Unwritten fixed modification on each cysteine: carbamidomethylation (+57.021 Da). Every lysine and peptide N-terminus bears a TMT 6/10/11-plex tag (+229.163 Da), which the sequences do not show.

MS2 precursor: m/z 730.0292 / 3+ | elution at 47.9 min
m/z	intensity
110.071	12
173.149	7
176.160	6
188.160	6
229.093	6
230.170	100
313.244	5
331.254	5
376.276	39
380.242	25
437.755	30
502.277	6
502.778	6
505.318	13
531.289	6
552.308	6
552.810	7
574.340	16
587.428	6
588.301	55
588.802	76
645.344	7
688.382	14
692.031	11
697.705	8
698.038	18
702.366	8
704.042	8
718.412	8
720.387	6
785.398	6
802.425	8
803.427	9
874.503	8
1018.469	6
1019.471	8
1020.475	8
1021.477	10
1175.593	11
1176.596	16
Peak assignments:
m/z 376.276: y1
m/z 505.318: y2
m/z 587.428: b1
m/z 380.242: b3++
m/z 874.503: b4
m/z 437.755: b4++
m/z 502.277: b5++
m/z 1175.593: b7
m/z 588.301: b7++
m/z 574.340: y3-H3PO4
m/z 688.382: y4-H3PO4
m/z 802.425: y5-H3PO4
m/z 230.170: cleaved tag
m/z 502.778: b5++ iso1
m/z 588.802: b7++ iso1
m/z 1176.596: b7 iso1
Peptide: KGDDEGDINNS(ph)EK
Assignment confidence: 99%
PTMs: phosphorylation on S11
Chemical formula: C79[13C]12H150N20[15N]3O36P
Calculated monoisotopic mass: 2187.0665 Da
Error: -0.3 ppm
Backbone bonds with an ion: 7 of 12
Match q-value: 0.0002
Protein match: HECT-type E3 ubiquitin transferase (PF3D7_0704600, C0H4K6)
Location: 1635-1647
Organism: Plasmodium falciparum
Residues the ladder does not order: G2-D3, G6-D7, I8-S11

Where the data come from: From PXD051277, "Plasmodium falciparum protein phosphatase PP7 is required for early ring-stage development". Sampled organism(s): Plasmodium falciparum 3D7. Digestion protease: trypsin. Recorded with HCD fragmentation (instrument: Orbitrap Eclipse).